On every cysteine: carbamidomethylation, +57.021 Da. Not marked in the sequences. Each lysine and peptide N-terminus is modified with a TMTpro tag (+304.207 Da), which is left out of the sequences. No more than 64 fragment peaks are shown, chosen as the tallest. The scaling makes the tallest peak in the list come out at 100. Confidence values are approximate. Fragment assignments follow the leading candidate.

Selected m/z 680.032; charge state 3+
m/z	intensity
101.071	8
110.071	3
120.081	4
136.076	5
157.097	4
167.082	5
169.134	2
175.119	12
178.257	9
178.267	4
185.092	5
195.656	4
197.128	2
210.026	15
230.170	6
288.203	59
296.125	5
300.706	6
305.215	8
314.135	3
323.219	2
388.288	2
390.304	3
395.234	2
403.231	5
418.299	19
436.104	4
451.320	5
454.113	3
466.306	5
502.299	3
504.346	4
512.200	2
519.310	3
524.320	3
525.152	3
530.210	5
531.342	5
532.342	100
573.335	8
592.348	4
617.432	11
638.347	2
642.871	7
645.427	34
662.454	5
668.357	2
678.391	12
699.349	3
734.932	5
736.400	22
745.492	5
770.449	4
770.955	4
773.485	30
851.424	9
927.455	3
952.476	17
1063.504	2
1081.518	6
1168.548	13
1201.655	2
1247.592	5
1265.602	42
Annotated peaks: 101.071 [immonium Q], 136.076 [immonium Y], 157.097 [internal PS-CO], 167.082 [internal PS-H2O], 175.119 [y1], 185.092 [internal PS], 288.203 [y2], 296.125 [internal PSE-H2O], 305.215 [intact tag], 314.135 [internal PSE], 390.304 [a1], 403.231 [y3], 418.299 [b1], 502.299 [y4], 504.346 [a2], 530.210 [internal PSETD], 532.342 [b2], 573.335 [y5], 617.432 [a3], 645.427 [b3], 736.400 [y6], 745.492 [a4], 773.485 [b4], 851.424 [y7], 952.476 [y8], 1063.504 [y9-H2O], 1081.518 [y9], 1168.548 [y10], 1247.592 [y11-H2O], 1265.602 [y11]
Top hit: LNIQPSETDYAVDIR
Certainty: confident
Competing matches: -
Modifications: only the fixed ones; Chemical formula: C83[13C]7H145N21[15N]2O30; Intensity explained: 75%; Bonds covered: 14 of 14; From protein: UDP-glucose:glycoprotein glucosyltransferase 1 (Uggt1, Q6P5E4); Taxon: Mus musculus; Neutral mass: 2037.074 Da; Order taken from the database: none

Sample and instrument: The biological source of the sample is Mus musculus. Conditions of this sample: material: heart. Digested with trypsin. Tandem mass spectra were obtained on Orbitrap Fusion Lumos by means of HCD fragmentation.